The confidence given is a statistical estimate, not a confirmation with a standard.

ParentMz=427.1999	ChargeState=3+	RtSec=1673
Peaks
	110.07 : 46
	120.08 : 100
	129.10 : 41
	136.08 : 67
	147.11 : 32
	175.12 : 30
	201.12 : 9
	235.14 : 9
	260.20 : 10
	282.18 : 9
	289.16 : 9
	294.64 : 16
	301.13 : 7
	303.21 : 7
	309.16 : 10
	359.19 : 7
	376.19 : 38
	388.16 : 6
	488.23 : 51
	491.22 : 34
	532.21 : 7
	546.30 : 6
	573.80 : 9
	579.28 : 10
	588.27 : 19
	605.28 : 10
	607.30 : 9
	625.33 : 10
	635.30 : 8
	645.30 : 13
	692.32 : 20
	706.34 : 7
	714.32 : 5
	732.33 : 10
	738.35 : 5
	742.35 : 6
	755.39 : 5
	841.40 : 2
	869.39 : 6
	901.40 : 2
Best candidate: RMAEFGPDSGGR
P(correct): 99%
Calculated monoisotopic mass: 1278.5775 Da
Backbone bonds with an ion: 8 of 11
Protein: YEATS domain-containing protein 4 (Yeats4, Q9CR11)
Protein positions: 4-15
Labelled peaks: 175.12 [y1]; 289.16 [y3]; 376.19 [y4]; 491.22 [y5]; 588.27 [y6]; 294.64 [y6++]; 645.30 [y7]; 359.19 [b3]; 488.23 [b4]; 635.30 [b5]; 692.32 [b6]; 120.08 [F immonium]

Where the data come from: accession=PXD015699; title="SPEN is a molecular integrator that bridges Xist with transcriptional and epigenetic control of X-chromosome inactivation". Organism: Mus musculus. The study asks how the Xist-binding protein SPEN mediates gene silencing during X-chromosome loss of activity in mouse embryos and embryonic stem cells. Proteomics after GFP-trap pull-down from nuclear extracts was used to identify protein partners of SPEN's SPOC domain. Experimental condition: material: nuclear extract; extract: GFP-trap immunoprecipitate. Protein digestion was performed with trypsin. Which instrument and fragmentation? Q Exactive HF-X and HCD.